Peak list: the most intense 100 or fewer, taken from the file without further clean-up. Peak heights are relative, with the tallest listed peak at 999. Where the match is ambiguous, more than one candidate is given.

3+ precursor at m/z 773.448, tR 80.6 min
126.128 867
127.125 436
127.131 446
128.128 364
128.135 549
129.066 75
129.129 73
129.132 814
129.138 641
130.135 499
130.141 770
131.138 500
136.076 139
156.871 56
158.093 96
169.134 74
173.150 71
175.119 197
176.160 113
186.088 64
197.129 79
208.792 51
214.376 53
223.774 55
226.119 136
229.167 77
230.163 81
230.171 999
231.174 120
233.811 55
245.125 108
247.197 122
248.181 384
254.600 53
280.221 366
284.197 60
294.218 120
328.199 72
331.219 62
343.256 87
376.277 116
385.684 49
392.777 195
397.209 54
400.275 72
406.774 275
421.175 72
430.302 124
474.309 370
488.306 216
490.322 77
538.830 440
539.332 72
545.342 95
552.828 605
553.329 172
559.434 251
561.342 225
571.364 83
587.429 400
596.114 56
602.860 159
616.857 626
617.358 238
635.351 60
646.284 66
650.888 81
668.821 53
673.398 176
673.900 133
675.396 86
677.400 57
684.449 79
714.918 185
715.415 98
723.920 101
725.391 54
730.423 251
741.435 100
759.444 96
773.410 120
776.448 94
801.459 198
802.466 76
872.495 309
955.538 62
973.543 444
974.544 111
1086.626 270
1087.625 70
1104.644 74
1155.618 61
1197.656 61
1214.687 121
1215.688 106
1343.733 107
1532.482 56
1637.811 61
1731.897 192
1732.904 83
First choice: (+229.16)-K(+229.16)PQYEQLTAAGQGILSR (very strong)
Molecular formula: C97[13C]8H174N26[15N]2O30
Calculated monoisotopic mass: 2317.3160 Da
Matched intensity: 74%
Backbone bonds with an ion: 12 of 16
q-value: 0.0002
Precursor neutral mass: 2317.322 Da
Order not fixed by the main ion series: P2-Q3, G13-S16
Explained peaks:
y1: 175.12
y5: 545.34
y6: 673.40
y7: 730.42
y8: 801.46
y9: 872.50
y10: 973.54
y11: 1086.63
y12: 1214.69
y13: 1343.73
y16: 1731.90
b1: 587.43
b1++: 294.22
b3++: 406.77
b4++: 488.31
b5: 1104.64
b5++: 552.83
b6++: 616.86
b8++: 723.92
b9++: 759.44
y1-NH3: 158.09
y2-NH3: 245.13
y6-H2O++: 328.20
y10-H2O: 955.54
y12-NH3: 1197.66
b8-H2O++: 714.92
a1: 559.43
int AG: 129.07
int GQ: 186.09
int PQ: 226.12
int GIL: 284.20
int QYE: 421.18
int PQYEQ: 646.28
imm. Y: 136.08
whole tag: 230.17
reporter ion: 126.13
reporter ion: 127.13
reporter ion: 127.13
reporter ion: 128.13
reporter ion: 128.14
reporter ion: 129.13
reporter ion: 129.13
reporter ion: 129.14
reporter ion: 130.14
reporter ion: 130.14
reporter ion: 131.14
whole tag isotope: 231.17
b5++ isotope: 553.33
b6++ isotope: 617.36
b8-H2O++ isotope: 715.42
y8 isotope: 802.47
y10 isotope: 974.54
y11 isotope: 1087.63
y12 isotope: 1215.69
y16 isotope: 1732.90

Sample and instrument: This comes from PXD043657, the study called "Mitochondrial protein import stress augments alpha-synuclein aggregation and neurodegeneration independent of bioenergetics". The sample derives from Mus musculus. Conditions of this sample: material: spinal cord, Triton X-100 insoluble fraction; extract: 0.5% Triton X-100 insoluble fraction. The digestion used trypsin. Instrument: Orbitrap Fusion Lumos.